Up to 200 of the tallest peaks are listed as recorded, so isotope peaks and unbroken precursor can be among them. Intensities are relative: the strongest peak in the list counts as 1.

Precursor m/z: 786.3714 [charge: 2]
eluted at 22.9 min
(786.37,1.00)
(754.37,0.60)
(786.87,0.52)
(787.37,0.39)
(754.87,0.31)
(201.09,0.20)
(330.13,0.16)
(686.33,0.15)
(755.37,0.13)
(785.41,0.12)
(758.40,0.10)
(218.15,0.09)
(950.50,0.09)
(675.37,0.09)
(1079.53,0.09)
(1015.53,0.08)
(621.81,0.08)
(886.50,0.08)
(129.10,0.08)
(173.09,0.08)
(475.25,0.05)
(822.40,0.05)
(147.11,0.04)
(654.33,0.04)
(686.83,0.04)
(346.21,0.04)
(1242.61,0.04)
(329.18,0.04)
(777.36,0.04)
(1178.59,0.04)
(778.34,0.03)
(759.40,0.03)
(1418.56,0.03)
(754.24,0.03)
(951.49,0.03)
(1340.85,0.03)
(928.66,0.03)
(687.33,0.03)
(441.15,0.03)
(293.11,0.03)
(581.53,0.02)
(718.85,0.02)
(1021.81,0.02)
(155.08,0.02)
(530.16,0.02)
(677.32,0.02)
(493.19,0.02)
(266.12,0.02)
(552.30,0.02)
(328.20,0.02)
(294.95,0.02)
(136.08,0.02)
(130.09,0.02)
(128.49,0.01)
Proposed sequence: AEEYEKM(ox)SLEQAK
Confidence: near certain
Other possibilities: none
Chemical formula: C66H106N16O26S
Theoretical neutral mass: 1570.7185 Da
Intensity explained: 88%
Protein: mRNA cap guanine-N(7) methyltransferase (RNMT, O43148)
Residues: 7-19
Organism: Homo sapiens
Interpreted peaks: 147.11 y1, 218.15 y2, 346.21 y3, 475.25 y4, 675.37 y6, 822.40 y7, 950.50 y8, 1079.53 y9, 1242.61 y10, 621.81 y10²⁺, 686.33 y11²⁺, 201.09 b2, 330.13 b3, 493.19 b4, 129.10 y1-H2O, 130.09 y1-NH3, 328.20 y3-H2O, 329.18 y3-NH3, 758.40 y7-CH4SO, 886.50 y8-CH4SO, 654.33 y11-CH4SO²⁺, 677.32 y11-H2O²⁺, 173.09 a2, 754.37 p-CH4SO²⁺, 777.36 p-H2O²⁺, 786.37 p²⁺, 293.11 int. EY, 136.08 imm(Y), 686.83 y11²⁺ iso1, 687.33 y11²⁺ iso2, 754.87 p-CH4SO²⁺ iso1, 755.37 p-CH4SO²⁺ iso2, 786.87 p²⁺ iso1, 787.37 p²⁺ iso2

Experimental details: Material from Homo sapiens was analysed. The proteins underwent trypsin digestion. Fragmented by HCD.